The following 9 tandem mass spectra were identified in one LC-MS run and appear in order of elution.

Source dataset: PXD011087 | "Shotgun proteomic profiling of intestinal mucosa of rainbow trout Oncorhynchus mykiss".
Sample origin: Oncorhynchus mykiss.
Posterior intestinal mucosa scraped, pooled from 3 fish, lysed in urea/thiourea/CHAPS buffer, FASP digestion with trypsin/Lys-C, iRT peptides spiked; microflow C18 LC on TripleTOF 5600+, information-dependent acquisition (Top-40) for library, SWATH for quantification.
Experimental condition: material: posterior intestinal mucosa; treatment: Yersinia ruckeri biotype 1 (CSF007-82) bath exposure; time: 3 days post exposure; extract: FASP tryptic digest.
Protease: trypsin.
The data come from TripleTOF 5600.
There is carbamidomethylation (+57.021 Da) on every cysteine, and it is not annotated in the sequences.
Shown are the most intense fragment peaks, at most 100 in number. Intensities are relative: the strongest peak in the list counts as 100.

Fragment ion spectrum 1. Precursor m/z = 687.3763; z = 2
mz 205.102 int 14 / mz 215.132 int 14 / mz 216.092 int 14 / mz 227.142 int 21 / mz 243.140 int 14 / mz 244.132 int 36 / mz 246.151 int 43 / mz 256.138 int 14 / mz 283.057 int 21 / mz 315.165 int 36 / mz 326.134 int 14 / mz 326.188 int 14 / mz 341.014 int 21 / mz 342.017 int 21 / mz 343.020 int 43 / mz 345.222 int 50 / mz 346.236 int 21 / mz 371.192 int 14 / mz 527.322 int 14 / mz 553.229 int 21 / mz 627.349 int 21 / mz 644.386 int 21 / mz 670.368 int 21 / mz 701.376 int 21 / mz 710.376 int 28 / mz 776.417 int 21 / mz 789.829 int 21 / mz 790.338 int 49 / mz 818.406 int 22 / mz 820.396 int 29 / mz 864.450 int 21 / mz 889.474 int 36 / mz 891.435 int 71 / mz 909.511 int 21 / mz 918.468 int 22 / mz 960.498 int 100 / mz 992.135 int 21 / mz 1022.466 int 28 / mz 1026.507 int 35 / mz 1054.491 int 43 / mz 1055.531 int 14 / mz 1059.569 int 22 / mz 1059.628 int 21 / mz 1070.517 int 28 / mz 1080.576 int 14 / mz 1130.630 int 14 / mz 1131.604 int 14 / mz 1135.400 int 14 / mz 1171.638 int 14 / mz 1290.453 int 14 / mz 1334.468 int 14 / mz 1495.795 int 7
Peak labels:
y8+	889.474
y9+ +A	960.498
y10+ +V	1059.569
y11+ +A	1130.630
b3+ +TAA	244.132
b4+ +A	315.165
First choice: TAAAVAAQSSILDR
Confidence: high
Runners-up: none in contention
Chemical formula: C57H100N18O21 | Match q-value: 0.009

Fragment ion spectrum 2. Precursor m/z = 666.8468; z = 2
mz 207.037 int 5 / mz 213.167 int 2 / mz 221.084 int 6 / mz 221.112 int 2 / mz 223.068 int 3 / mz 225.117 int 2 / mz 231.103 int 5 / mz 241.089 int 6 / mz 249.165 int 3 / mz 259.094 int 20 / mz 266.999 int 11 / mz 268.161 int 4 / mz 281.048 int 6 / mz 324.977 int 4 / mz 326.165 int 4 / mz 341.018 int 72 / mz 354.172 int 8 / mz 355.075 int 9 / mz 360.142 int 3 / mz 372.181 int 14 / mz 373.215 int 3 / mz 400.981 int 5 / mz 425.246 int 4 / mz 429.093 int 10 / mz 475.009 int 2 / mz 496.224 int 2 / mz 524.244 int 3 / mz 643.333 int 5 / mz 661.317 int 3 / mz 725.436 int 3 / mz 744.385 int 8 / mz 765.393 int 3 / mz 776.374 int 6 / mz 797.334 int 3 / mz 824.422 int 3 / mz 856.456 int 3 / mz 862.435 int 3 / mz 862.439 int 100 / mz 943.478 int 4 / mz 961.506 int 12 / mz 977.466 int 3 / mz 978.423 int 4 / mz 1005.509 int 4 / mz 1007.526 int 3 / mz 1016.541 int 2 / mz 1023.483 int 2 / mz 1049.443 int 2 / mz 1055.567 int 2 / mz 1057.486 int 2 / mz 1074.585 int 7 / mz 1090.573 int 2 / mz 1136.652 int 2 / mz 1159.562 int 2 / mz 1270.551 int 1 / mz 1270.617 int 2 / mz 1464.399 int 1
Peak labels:
y4+	524.244
y7+ +VAA	765.393
y8+ +P	862.439
y9+ +V	961.506
y10+ +I	1074.585
b2+ +EE	259.094
b3+ +I	372.181
b3-H2O+	354.172
First choice: EEIVPVAAAYDR
Confidence: high
Runners-up: none in contention
Chemical formula: C59H93N15O20 | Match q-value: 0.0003 | Taxon: Oncorhynchus mykiss

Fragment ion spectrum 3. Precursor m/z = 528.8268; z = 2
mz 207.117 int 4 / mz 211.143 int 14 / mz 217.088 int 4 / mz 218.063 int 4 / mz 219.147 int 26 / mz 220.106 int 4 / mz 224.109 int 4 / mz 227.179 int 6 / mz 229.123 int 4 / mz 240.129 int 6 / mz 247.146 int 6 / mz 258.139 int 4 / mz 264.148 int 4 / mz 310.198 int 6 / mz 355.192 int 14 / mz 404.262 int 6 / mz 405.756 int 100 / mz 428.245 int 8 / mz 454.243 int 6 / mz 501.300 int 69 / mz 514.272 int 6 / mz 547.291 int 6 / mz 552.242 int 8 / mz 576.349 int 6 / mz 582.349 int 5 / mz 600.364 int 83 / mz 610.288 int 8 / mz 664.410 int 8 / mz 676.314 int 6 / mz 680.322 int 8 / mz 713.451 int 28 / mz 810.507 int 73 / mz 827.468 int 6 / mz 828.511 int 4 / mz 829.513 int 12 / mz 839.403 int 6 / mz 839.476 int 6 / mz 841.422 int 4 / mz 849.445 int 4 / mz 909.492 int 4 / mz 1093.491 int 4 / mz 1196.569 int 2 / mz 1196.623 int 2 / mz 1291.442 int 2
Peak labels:
y5+	501.300
y6+ +V	600.364
y7+ +I	713.451
y8+ +P	810.507
y8++	405.756
b2+ +FV	247.146
y6-H2O+	582.349
a2+	219.147
internal PI	211.143
First choice: FVPIVPSGIK
Confidence: high
Runners-up: none in contention
Chemical formula: C52H85N11O12 | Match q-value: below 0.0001

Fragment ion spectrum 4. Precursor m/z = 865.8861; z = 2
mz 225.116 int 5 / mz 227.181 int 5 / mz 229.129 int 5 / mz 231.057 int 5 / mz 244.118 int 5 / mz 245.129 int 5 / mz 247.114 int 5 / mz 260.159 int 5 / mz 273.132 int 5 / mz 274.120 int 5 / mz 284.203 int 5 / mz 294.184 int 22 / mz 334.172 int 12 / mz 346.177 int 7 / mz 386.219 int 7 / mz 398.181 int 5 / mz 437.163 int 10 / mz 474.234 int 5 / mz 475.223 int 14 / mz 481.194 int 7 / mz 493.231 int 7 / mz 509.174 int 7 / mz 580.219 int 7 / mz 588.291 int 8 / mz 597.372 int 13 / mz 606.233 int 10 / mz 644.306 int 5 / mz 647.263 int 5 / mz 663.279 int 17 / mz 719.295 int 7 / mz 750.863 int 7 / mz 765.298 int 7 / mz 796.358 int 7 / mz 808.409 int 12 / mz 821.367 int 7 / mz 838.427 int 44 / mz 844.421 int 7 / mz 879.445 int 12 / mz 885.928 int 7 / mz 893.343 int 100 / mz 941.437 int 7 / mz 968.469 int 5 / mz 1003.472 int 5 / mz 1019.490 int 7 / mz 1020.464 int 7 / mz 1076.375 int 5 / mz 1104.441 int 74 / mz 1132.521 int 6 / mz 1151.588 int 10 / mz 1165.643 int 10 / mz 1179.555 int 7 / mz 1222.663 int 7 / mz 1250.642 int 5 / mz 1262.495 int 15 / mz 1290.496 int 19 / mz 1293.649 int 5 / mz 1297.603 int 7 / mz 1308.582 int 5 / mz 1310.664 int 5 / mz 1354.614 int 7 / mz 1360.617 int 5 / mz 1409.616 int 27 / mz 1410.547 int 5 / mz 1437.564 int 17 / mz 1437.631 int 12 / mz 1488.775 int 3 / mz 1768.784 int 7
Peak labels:
y2+ +FK	294.184
y6+	838.427
y12++	750.863
b2+ +DD	231.057
b8+	893.343
b10+ +PN	1104.441
b11+ +W	1290.496
b12+ +F	1437.564
b12++	719.295
internal PNW	398.181
First choice: DDGNYRGDPNWFFK
Confidence: high
Runners-up: none in contention
Chemical formula: C79H103N21O24 | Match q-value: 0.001 | Taxon: Oncorhynchus mykiss

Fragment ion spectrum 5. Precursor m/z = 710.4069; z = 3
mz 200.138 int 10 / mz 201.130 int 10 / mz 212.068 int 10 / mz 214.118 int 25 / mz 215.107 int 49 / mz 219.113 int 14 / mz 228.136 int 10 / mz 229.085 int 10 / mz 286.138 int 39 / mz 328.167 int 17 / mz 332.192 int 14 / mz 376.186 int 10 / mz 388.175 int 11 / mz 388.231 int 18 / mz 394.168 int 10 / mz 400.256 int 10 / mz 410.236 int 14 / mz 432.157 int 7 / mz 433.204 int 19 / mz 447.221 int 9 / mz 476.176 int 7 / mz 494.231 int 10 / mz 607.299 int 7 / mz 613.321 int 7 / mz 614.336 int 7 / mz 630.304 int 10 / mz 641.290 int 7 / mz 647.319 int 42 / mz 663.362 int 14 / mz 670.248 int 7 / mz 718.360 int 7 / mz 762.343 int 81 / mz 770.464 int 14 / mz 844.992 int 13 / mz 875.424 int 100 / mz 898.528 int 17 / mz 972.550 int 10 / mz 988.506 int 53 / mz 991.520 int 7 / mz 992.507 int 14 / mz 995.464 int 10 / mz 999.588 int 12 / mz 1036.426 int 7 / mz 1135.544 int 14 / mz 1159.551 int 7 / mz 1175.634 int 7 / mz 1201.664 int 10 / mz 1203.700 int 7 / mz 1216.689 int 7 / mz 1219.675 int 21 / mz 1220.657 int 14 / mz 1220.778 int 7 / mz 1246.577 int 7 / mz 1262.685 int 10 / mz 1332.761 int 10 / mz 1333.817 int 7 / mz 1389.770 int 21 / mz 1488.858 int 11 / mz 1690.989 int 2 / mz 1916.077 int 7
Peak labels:
y4+	400.256
y9+	999.588
y11+ +GY	1219.675
y12+ +L	1332.761
y13+ +G	1389.770
y14+ +V	1488.858
y16++ +SL	844.992
y18+ +NI	1916.077
b2+ +VN	214.118
b3+ +N	328.167
y11-H2O+	1201.664
First choice: VNNISLVGLGYTQTLRPGVK
Confidence: high
Runners-up: none in contention
Chemical formula: C95H161N27O28 | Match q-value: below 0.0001 | Taxon: Oncorhynchus mykiss

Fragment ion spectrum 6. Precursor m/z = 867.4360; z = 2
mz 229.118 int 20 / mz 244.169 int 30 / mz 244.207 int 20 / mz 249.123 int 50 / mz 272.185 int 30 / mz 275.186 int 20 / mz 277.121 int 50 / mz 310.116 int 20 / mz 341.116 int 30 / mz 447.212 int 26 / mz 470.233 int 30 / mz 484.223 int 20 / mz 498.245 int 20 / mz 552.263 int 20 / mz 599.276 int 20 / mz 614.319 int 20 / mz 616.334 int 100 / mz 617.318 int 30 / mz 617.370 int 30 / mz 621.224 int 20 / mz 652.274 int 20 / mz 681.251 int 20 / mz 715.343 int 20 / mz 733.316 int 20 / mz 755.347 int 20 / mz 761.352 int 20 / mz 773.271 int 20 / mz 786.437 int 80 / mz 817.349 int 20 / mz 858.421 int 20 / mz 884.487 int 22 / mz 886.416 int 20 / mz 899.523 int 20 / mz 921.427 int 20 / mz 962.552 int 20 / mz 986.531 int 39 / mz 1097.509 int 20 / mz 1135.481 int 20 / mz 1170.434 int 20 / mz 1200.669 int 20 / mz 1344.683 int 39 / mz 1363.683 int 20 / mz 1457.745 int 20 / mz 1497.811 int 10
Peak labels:
y6+	616.334
y8+ +GL	786.437
y9+ +L	899.523
y14+	1344.683
y15+ +L	1457.745
b2+ +FE	277.121
b8-H2O+	817.349
a2+	249.123
precursor-H2O++	858.421
First choice: FELGDGESLGLPSGVEK
Confidence: high
Runners-up: none in contention
Chemical formula: C76H120N18O28 | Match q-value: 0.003 | Taxon: Oncorhynchus mykiss

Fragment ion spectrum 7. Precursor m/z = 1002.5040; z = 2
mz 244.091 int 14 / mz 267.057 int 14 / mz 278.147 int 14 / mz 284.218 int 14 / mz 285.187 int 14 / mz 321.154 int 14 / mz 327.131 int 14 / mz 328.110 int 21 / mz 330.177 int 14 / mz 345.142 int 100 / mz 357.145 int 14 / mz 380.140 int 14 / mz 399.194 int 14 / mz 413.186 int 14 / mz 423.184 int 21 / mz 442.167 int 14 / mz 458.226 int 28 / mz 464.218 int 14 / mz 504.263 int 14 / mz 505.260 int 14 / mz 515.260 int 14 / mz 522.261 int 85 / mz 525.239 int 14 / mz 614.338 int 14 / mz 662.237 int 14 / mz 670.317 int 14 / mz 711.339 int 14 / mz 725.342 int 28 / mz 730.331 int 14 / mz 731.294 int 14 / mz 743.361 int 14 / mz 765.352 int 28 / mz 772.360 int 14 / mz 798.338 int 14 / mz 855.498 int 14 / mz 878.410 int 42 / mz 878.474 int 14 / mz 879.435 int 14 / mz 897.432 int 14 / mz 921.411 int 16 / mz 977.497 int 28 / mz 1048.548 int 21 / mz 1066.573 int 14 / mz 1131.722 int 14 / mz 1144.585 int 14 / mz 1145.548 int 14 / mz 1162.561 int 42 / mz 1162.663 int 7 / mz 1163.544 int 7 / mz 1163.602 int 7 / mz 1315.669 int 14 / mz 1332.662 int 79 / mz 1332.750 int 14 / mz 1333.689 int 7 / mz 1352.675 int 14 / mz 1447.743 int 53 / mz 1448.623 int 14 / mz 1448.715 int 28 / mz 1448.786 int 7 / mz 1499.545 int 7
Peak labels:
y4+	522.261
y6+ +NE	765.352
y8+ +VI	977.497
y9+ +A	1048.548
y13+	1447.743
b3+ +TQD	345.142
b4+ +L	458.226
y2-NH3+	321.154
y4-H2O+	504.263
y10-H2O+	1144.585
y10-NH3+	1145.548
y12-NH3+	1315.669
y16-NH3++	879.435
b3-H2O+	327.131
b3-NH3+	328.110
b7-H2O+	711.339
First choice: TQDLVDGLNAVINEPSYR
Confidence: high
Runners-up: none in contention
Chemical formula: C86H138N24O31 | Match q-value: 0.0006

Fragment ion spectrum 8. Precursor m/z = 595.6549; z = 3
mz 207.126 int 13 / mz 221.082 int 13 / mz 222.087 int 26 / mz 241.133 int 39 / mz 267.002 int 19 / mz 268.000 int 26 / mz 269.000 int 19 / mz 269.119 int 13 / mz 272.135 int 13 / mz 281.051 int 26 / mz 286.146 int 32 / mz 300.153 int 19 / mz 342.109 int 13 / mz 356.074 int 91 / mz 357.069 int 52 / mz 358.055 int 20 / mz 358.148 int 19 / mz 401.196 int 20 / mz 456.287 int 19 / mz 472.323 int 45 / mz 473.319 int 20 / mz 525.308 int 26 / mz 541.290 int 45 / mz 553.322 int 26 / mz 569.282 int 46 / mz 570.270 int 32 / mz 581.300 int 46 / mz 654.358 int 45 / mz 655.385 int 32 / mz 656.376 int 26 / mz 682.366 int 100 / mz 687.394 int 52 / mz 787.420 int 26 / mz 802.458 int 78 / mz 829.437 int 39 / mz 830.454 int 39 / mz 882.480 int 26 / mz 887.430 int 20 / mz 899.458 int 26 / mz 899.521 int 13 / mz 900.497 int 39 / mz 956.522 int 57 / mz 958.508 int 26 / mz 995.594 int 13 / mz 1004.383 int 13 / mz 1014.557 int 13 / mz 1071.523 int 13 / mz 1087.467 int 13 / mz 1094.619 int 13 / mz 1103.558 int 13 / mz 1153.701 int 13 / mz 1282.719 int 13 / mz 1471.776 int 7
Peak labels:
y4+	472.323
y9+	956.522
b2+ +RE	286.146
b4+ +PW	569.282
b5+ +L	682.366
b6+ +F	829.437
y8-NH3+	882.480
a4+	541.290
First choice: REPWLFGPDNTALIR
Confidence: high
Runners-up: none in contention
Chemical formula: C82H125N23O22 | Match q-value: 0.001

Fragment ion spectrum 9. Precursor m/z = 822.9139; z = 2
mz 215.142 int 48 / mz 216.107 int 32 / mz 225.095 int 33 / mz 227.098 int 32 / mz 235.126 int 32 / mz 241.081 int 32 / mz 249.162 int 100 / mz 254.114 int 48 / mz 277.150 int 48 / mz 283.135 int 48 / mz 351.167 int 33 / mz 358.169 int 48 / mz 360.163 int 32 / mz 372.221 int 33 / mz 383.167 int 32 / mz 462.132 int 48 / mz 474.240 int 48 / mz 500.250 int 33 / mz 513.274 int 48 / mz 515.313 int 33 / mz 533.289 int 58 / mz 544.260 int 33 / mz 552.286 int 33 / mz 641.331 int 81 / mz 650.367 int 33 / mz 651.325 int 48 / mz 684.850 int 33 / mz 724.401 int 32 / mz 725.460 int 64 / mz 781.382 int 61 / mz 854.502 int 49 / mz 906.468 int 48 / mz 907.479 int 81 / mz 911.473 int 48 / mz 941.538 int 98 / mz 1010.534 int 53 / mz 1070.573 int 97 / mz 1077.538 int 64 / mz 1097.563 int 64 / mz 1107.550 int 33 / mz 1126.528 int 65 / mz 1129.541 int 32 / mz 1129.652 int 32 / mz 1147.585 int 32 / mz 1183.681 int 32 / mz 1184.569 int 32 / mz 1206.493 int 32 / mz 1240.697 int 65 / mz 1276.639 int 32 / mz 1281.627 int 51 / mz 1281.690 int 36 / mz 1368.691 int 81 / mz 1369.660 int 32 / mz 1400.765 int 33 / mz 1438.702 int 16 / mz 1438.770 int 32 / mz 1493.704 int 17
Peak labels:
y8+	911.473
y9+ +V	1010.534
y10+ +S	1097.563
y12+ +PS	1281.627
y12++	641.331
y13+ +S	1368.691
y13++	684.850
b2+ +IY	277.150
a2+	249.162
First choice: IYSPSSVNFADAFVK
Confidence: high
Runners-up: LYSPSSVNFADAFVK (very low)
The I/L forms fit the peaks equally well.
Chemical formula: C77H113N17O23